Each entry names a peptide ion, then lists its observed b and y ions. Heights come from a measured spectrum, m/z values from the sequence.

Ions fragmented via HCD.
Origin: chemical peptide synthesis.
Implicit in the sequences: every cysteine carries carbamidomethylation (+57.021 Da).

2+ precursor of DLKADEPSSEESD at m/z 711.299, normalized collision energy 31
134.045	35	y1
221.077	100	y2
229.118	11	b2
350.119	14	y3
357.213	7	b3
428.250	18	b4
543.277	34	b5
601.265	7	b11++
672.320	67	b6
750.279	64	y7
856.405	22	b8
943.437	17	b9
1072.479	38	b10
1193.480	12	y11
1201.522	28	b11

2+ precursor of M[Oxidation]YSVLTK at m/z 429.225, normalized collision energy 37
147.113	76	y1
248.160	100	y2
311.106	20	b2
361.245	45	y3
398.138	6	b3
460.313	14	y4
547.345	26	y5
710.408	5	y6

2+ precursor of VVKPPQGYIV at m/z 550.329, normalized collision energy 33
118.086	22	y1
199.144	37	b2
231.170	30	y2
353.716	5	b7++
435.248	4	b8++
451.261	5	y8++
649.403	4	b6
676.366	13	y6
706.425	27	b7
773.419	100	y7
869.488	69	b8
901.514	91	y8
1000.583	9	y9

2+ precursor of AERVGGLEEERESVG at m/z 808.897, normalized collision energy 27
201.087	8	b2
357.188	24	b3
547.283	35	y5
613.810	25	b11++
676.326	56	y6
678.331	39	b12++
708.857	100	y13++
721.847	18	b13++
771.381	50	b14++
805.369	30	y7
812.426	25	b8
934.411	9	y8
941.469	48	b9
1070.511	24	b10
1104.517	11	y10
1161.538	15	y11
1260.607	31	y12

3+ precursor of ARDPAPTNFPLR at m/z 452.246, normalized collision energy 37
175.119	72	y1
193.132	7	y3++
228.146	10	b2
288.203	15	y2
343.172	68	b3
385.256	71	y3
440.225	32	b4
511.262	100	b5
532.324	31	y4
646.367	38	y5
747.415	24	y6
823.406	11	b8
844.468	9	y7

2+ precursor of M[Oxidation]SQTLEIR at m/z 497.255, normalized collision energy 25
175.119	18	y1
235.075	37	b2
288.203	46	y2
363.133	30	b3
380.222	6	y6++
417.246	46	y3
464.181	10	b4
530.330	47	y4
577.265	5	b5
631.377	100	y5
706.308	6	b6
759.436	74	y6
819.392	2	b7
846.468	41	y7

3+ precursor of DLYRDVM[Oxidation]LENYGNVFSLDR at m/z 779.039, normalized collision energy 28
175.119	18	y1
229.118	10	b2
290.146	8	y2
403.230	10	y3
455.210	22	b7++
490.262	30	y4
511.752	12	b8++
576.274	10	b9++
633.295	12	b10++
637.330	100	y5
663.310	8	b5
714.827	35	b11++
736.399	25	y6
743.338	2	b12++
762.378	18	b6
800.359	2	b13++
849.893	22	b14++
907.463	80	y8
909.413	50	b7
923.427	2	b15++
1022.498	22	b8
1023.485	15	b17++
1070.526	25	y9
1151.540	22	b9
1184.569	30	y10
1265.583	18	b10
1313.612	2	y11